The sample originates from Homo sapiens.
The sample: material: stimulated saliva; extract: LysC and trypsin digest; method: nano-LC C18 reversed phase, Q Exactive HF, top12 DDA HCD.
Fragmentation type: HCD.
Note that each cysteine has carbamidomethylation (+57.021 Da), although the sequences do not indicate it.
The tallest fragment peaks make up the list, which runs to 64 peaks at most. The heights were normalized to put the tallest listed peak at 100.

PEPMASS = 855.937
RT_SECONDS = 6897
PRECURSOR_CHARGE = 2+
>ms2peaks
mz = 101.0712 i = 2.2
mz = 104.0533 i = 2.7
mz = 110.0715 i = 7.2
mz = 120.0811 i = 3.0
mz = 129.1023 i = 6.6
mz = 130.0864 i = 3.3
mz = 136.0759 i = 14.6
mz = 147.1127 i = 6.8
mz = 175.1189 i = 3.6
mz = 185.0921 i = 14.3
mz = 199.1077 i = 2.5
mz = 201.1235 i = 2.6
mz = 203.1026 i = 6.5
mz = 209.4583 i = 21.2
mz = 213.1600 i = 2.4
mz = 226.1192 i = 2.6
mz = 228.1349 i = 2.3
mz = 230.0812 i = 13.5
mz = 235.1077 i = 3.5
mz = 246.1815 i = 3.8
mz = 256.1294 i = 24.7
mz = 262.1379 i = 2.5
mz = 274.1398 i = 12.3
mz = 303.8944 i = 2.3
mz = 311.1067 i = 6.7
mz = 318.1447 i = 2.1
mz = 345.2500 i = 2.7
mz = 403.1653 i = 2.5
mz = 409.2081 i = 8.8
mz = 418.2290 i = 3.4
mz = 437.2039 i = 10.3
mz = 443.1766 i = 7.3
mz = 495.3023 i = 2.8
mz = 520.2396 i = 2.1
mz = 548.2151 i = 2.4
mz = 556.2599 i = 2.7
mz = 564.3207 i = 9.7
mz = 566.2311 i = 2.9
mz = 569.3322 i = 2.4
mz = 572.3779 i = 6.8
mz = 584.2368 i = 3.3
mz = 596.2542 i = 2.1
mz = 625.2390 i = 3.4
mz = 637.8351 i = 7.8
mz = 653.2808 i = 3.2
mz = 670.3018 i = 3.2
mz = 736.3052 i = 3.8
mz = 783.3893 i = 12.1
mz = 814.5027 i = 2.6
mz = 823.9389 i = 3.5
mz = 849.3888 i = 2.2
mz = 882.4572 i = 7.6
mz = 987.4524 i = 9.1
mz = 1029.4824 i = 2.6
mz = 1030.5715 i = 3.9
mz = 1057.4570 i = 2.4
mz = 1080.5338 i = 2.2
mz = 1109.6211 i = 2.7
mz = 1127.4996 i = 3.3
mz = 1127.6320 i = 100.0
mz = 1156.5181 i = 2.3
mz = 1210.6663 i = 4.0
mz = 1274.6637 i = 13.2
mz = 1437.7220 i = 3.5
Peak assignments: y1 +K 147.1127, y2 +V 246.1815, y3 +V 345.2500, y5 +NL 572.3779, y7 +EI 814.5027, y9 +SE 1030.5715, y10 +P 1127.6320, y10++ 564.3207, y11 +M(ox) 1274.6637, y11++ 637.8351, y12 +Y 1437.7220, b2 +TT 203.1026, b3 +A 274.1398, b4 +Y 437.2039, b5 +M(ox) 584.2368, y1-H2O 129.1023, y1-NH3 130.0864, y10-H2O 1109.6211, y11-CH4SO 1210.6663, b2-H2O 185.0921, b3-H2O 256.1294, b5-CH4SO 520.2396, b5-H2O 566.2311, a4 409.2081, precursor-CH4SO++ 823.9389, internal LV 213.1600, internal IN 228.1349, internal AY 235.1077, internal YM(ox) 311.1067, internal PSEE 443.1766, internal PSEEI 556.2599, internal PSEEIN 670.3018, imm(M) 104.0533, imm(Y) 136.0759
Leading candidate: TTAYM(ox)PSEEINLVVK
Reliability: confident
Runners-up: n/a
Mods: oxidation on M5; Molecular formula: C75H123N17O26S; Theoretical neutral mass: 1709.8546 Da; Intensity explained: 70%; Bond coverage: 10 of 14; Source protein: Alpha-2-macroglobulin-like protein 1 (A2ML1, A8K2U0); Residues: 1253-1267; Residues the ladder does not order: S7-E8, E9-I10, N11-L12